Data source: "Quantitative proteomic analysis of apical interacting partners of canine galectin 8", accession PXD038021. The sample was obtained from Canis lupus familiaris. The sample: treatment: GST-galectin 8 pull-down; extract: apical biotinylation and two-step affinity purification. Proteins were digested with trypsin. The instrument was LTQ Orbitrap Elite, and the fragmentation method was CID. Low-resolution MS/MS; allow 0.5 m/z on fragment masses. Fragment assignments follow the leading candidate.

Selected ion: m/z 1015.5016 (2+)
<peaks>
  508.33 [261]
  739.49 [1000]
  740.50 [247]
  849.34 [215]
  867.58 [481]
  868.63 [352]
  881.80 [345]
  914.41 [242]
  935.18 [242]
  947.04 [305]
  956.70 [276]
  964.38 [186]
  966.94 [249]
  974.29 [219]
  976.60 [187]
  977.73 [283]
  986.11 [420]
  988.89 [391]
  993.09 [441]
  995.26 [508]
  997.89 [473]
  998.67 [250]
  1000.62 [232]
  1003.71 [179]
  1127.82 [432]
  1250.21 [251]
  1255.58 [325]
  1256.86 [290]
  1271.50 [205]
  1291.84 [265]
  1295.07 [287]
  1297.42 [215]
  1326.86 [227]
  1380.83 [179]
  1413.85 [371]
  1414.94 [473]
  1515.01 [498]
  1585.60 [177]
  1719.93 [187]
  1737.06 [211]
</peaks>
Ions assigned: 508.33 (y4), 739.49 (y6), 867.58 (y7), 1127.82 (y9), 1255.58 (y10), 1326.86 (y11), 1413.85 (y12), 1515.01 (y13), 1291.84 (b12), 1737.06 (b16), 1719.93 (b16-NH3), 740.50 (y6 13C)
Shortlist:
1) TIDSVTSAQM[Oxidation]LQGC[Propionamide]TIFK [fair, 70%]
Precursor neutral mass: 2028.989 Da